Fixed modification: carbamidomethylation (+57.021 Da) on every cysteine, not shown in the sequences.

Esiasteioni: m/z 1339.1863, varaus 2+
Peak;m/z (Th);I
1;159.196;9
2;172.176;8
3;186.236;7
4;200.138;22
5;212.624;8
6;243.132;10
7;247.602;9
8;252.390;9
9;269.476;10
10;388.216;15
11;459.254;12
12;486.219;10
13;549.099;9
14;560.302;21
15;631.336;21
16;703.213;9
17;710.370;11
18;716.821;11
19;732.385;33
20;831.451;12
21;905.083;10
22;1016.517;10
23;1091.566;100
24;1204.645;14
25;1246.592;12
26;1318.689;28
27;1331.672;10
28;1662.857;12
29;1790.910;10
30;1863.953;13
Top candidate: AKIELSSSAETEINLPYVTATASGPK (0.99)
Modified residues: none | Monoisotopic mass: 2676.3858 Da | Error: -10.4 ppm | Share of listed intensity explained: 68% | Bonds covered: 13 of 25 | From protein: Chaperone protein DnaK (dnaK, A5FGL1) | Taxon: Flavobacterium johnsoniae | Measured neutral mass: 2676.358 Da
Fragment ions: 388.216 is y4, 459.254 is y5, 560.302 is y6, 631.336 is y7, 732.385 is y8, 831.451 is y9, 1091.566 is y11, 1204.645 is y12, 1318.689 is y13, 1790.910 is y17, 200.138 is b2, 1016.517 is b10, 1246.592 is b12, 243.132 is int(IE)

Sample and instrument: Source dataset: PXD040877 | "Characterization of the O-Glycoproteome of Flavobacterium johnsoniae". Organism: Flavobacterium johnsoniae UW101. The sample: strain: UW101; material: soluble fraction; extract: SDS-PAGE gel bands, trypsin digest. The protein sample was treated with trypsin for digestion. Acquisition was done on Orbitrap Fusion Lumos.